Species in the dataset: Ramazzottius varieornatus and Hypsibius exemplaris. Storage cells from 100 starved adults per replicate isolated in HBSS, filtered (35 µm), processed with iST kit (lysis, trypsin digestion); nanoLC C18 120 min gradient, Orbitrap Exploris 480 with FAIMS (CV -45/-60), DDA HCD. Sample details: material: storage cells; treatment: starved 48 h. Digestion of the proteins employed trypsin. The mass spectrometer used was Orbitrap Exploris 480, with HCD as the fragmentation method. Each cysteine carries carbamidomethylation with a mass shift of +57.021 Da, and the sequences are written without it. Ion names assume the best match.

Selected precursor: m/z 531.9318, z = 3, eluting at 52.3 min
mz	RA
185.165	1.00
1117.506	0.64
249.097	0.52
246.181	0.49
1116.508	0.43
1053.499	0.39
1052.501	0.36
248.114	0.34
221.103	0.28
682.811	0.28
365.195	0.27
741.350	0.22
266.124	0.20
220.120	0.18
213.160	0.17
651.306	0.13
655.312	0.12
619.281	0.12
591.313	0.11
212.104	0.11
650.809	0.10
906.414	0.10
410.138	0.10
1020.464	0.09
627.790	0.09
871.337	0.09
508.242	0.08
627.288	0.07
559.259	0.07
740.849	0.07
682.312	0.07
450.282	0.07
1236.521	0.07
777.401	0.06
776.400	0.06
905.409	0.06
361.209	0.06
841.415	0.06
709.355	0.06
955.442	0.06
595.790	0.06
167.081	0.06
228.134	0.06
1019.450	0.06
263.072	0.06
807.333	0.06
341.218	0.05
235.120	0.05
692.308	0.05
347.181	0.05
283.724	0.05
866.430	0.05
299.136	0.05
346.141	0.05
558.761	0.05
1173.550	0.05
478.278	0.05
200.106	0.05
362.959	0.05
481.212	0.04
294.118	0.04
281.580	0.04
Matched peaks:
ion	m/z
y2 +VK	246.181
y3 +D	361.209
y4 +M[Oxidation]	508.242
y5 +F	655.312
y7 +SY	905.409
y8 +N	1019.450
y9 +P	1116.508
y9++	558.761
y10++ +H	627.288
y12++ +VQ	740.849
b2 +IV	213.160
b3 +Q	341.218
b4 +H	478.278
b7 +PNS	776.400
y5-CH4SO	591.313
y7-CH4SO	841.415
y9-CH4SO	1052.501
y11-H2O++	682.312
a2	185.165
a4	450.282
int(PNS)	299.136
int(VQH)	365.195
int(FM[Oxidation]D)	410.138
y10++ 13C	627.790
b7 13C	777.401
y9-CH4SO 13C	1053.499
Likeliest peptide: IVQHPNSYFM[Oxidation]DVK (75%) or LVQHPNSYFM[Oxidation]DVK (25%)
Neutral mass: 1592.774 Da